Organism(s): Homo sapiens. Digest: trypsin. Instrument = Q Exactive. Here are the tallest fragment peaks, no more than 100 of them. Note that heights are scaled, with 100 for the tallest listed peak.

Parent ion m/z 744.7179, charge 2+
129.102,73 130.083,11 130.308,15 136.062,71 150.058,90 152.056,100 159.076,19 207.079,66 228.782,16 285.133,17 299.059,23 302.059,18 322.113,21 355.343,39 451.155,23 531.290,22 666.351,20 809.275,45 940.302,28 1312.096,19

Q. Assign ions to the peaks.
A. 150.058 y1, 207.079 y2, 809.275 b7-H3PO4, 940.302 y8

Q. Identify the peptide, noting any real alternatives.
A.
1. S[Phospho]DHEEDNMEDGM	confident

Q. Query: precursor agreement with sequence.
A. The expected m/z is 744.7182, making the error -0.4 ppm.